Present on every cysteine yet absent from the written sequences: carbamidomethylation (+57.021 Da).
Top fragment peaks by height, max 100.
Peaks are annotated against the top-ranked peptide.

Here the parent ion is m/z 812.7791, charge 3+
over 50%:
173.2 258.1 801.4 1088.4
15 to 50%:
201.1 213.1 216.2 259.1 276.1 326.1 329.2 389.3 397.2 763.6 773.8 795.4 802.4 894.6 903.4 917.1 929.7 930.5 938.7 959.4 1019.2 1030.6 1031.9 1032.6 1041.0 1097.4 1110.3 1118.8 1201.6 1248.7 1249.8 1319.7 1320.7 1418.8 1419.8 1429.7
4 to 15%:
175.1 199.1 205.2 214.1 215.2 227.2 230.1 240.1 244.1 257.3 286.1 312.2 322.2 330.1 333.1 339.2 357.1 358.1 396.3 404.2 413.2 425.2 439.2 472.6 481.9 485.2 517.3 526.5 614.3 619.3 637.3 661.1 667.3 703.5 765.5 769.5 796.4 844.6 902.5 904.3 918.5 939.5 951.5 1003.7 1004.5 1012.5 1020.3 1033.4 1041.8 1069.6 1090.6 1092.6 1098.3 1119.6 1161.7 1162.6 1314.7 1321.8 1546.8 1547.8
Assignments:
b3 258.1
a2 173.2
y7 801.4
a4 329.2
y19^2+ 1041.0
b2 201.1
y12 1319.7
b19-18^2+ or b19-17^2+ 959.4
y12 M+1 1320.7
y17^2+ 938.7
y11 1248.7
y7 M+1 802.4
y9 1030.6
y13 M+1 1419.8
y2 276.1
y11 M+1 1249.8
y13 1418.8
y3 389.3
y21^2+ 1118.8
y14^2+ 773.8
y10 1161.7
y14 1546.8
b7-18 614.3
y4-17 485.2
y10 M+1 1162.6
y14 M+1 1547.8
b4-18 339.2
a3 230.1
b3-18 240.1
Interpretation: SLGVGFATR[+0.9840]QVASMTKPTTIIEK
ID confidence: probable
Theoretical neutral mass: 2435.3094 Da
Precursor mass error: +2.5 ppm
Backbone bonds with an ion: 13 of 22
Source protein: Fatty acid-binding protein, heart (FABP3, P05413)
Protein positions: 23-45
Protein's organism: Homo sapiens
Order taken from the database: S1-L2, G5-F6, A7-R9, T15-K16, P17-I20, E22-K23

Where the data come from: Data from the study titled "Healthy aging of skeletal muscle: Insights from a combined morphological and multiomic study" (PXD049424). The sample material stems from Homo sapiens. Sample details: material: skeletal muscle biopsy; clinical group: healthy (no neuromuscular disorder); extract: whole tissue protein lysate, tryptic digest. Digest: trypsin. These are HCD spectra acquired on Orbitrap Fusion Lumos. Fragment masses are of low resolution, good to about 0.5 m/z.